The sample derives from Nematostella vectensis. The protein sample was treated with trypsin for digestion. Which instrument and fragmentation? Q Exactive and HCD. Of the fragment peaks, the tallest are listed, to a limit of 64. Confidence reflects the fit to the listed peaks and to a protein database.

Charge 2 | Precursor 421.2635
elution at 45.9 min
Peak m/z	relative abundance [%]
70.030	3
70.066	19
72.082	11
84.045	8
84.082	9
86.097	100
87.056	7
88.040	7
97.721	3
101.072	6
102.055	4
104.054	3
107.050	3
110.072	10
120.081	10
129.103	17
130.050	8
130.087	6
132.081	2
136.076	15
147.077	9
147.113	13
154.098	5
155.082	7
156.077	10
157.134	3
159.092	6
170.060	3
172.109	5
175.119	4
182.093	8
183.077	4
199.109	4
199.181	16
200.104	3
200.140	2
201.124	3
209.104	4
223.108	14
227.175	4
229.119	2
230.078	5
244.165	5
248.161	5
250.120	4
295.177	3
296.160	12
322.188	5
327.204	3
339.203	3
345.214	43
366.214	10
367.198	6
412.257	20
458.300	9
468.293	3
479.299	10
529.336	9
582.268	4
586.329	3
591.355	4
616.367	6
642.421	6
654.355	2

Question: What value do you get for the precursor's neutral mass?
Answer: First m/z − 1.00728, then × 2: 840.512 Da.

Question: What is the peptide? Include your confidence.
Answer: QALAIPTK
Assignment confidence: confident, 99%

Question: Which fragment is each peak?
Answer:
147.113 → y1
248.161 → y2
345.214 → y3
458.300 → y4
529.336 → y5
642.421 → y6
200.104 → b2
129.103 → y1-18
130.087 → y1-17
327.204 → y3-18
182.093 → b2-18
183.077 → b2-17
295.177 → b3-18
296.160 → b3-17
366.214 → b4-18
367.198 → b4-17
479.299 → b5-18
101.072 → a1
172.109 → a2
412.257 → p-18^2+
199.109 → int PT
70.066 → imm P
84.045 → imm Q-17
84.082 → imm K-17
86.097 → imm L/I

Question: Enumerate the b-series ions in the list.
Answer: b2.

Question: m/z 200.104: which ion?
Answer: The ion b2 accounts for m/z 200.104: the first 2 residues (QA), charge 1+.